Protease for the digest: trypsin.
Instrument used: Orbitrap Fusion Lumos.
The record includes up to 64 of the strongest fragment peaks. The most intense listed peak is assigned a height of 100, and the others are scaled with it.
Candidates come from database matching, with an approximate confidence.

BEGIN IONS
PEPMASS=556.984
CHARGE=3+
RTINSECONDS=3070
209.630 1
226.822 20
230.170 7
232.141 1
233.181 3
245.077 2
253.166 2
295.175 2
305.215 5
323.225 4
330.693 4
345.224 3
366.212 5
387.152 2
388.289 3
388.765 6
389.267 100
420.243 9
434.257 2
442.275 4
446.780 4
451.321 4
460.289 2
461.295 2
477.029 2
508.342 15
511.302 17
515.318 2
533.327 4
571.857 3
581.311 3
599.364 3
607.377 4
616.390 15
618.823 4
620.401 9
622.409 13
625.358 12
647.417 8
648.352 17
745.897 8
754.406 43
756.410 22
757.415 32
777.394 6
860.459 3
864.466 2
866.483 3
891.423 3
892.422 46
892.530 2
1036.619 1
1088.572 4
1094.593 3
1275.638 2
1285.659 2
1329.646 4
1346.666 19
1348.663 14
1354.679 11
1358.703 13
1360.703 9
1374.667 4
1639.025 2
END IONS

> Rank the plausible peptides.
(tmtpro)-DLDEDIRGK(tmtpro) - 0.99

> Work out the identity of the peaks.
245.077: internal-DE
305.215: intact tag
389.267: y4^2
420.243: b1
446.780: y5^2
451.321: y1
508.342: y2
511.302: y6^2
515.318: b2-18
533.327: b2
581.311: b7^2
625.358: y8^2
647.417: y3-17
648.352: b3
777.394: b4
892.422: b5